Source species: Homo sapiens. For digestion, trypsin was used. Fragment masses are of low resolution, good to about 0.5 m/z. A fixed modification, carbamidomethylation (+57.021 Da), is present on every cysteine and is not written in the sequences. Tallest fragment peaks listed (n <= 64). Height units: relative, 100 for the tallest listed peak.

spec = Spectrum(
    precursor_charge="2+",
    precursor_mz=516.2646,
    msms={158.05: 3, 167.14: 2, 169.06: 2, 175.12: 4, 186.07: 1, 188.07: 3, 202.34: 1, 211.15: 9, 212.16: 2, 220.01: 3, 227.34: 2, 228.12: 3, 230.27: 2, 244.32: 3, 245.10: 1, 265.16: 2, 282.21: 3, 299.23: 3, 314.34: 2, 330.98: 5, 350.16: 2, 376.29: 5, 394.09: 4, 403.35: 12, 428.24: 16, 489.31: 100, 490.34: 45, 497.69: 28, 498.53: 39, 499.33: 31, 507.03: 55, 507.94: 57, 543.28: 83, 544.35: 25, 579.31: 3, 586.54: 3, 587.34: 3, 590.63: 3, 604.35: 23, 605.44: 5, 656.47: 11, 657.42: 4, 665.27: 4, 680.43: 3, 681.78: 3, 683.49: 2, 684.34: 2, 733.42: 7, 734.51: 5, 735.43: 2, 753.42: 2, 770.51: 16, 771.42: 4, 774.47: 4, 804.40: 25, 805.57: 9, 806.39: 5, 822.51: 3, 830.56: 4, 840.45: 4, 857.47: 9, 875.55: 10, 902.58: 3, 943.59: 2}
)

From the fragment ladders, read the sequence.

The 2+ precursor ion, m/z 516.2646, has neutral mass 1030.515 Da.

y ladder, read from the C-terminal end, beginning with water plus a proton (19.018):
y1 175.12: +156.10 = R
y3 376.29: +201.17 = a gap that could be N + S
y4 489.31: +113.02 = L/I
y5 604.35: +115.04 = D
y6 733.42: +129.07 = E
y7 804.40: +70.98 = A
Step from the last y ion to MH+: 227.12 = a gap that could be A + R, or K/Q + V, or L/I + N

Series: b; read from: N-terminus; start: a proton (1.007):
b2 228.12: +227.11 = a gap that could be A + R, or K/Q + V, or L/I + N
b3 299.23: +71.11 = A
b4 428.24: +129.01 = E
b5 543.28: +115.04 = D
b6 656.47: +113.19 = L/I
b7 770.51: +114.04 = N
b8 857.47: +86.96 = S
The last b ion falls 156.04 short of MH+ minus water, which corresponds to R

These steps get as far as {227.11}AEDLNSR, leaving the gaps open. I and L are not distinguished.

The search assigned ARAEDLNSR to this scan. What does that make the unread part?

- AR: calculated 227.138, observed 227.11
The whole peptide comes to 1030.516 Da, against 1030.515 measured.

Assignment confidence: confident, 99%
Fragment annotation: 158.05: y1-NH3, 175.12: y1, 211.15: b2-NH3, 228.12: b2, 282.21: b3-NH3, 299.23: b3, 376.29: y3, 428.24: b4, 489.31: y4, 507.03: parent-H2O^2, 543.28: b5, 544.35: b5 13C, 587.34: y5-NH3, 604.35: y5, 605.44: y5 13C, 656.47: b6, 657.42: b6 13C, 733.42: y6, 753.42: b7-NH3, 770.51: b7, 771.42: b7 13C, 804.40: y7, 805.57: y7 13C, 840.45: b8-NH3, 857.47: b8